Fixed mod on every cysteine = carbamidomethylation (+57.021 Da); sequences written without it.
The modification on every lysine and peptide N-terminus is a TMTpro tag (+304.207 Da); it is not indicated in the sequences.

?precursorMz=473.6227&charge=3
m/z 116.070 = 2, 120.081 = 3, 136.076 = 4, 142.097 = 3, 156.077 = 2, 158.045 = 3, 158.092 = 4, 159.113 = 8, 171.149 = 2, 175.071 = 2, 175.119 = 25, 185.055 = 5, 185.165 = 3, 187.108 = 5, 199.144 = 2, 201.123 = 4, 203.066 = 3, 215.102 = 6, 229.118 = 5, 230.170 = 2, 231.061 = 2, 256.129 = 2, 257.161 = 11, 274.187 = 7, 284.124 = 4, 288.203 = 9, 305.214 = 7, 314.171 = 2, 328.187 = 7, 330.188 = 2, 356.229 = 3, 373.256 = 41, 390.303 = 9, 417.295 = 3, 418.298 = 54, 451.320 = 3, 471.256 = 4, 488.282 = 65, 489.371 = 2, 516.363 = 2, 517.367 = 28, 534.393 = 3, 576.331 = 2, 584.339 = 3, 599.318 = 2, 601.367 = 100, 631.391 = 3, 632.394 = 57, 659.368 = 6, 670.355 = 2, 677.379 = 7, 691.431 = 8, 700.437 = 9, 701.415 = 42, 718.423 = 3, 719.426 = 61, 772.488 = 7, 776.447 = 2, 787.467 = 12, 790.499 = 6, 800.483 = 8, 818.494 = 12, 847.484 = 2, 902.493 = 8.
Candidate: LVDSVLDVVR
Est. probability: 0.99
Chemical formula: C57[13C]7H112N14[15N]2O19
Mass error: -0.2 ppm
Explained intensity: 88%
Bond coverage: 9 of 9
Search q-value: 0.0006
Observed mass: 1417.846 Da
Specificity: one end was not made by the enzyme
Residues the ladder does not order: none
What each peak is: 175.119 is y1, 274.187 is y2, 373.256 is y3, 488.282 is y4, 601.367 is y5, 700.437 is y6, 787.467 is y7, 902.493 is y8, 418.298 is b1, 517.367 is b2, 632.394 is b3, 719.426 is b4, 818.494 is b5, 158.092 is y1-NH3, 257.161 is y2-NH3, 356.229 is y3-NH3, 471.256 is y4-NH3, 584.339 is y5-NH3, 701.415 is b4-H2O, 800.483 is b5-H2O, 390.303 is a1, 489.371 is a2, 691.431 is a4, 790.499 is a5, 159.113 is SV-CO internal, 171.149 is VV-CO internal, 175.071 is DS-CO internal, 185.055 is DS-H2O internal, 187.108 is SV internal, 199.144 is VV internal, 201.123 is LD-CO internal, 203.066 is DS internal, 215.102 is VD internal, 229.118 is LD internal, 314.171 is DVV internal, 328.187 is VLD internal, 305.214 is cleaved tag

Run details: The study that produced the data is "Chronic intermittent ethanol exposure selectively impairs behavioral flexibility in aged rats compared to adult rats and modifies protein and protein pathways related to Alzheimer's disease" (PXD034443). Species sampled: Rattus norvegicus. Conditions of this sample: material: hippocampus; time: young adult (8 weeks old at start); tmt mix: ethanol gavage and water gavage rats; fraction: 7. Protein digestion was performed with trypsin. The instrument used was Q Exactive HF.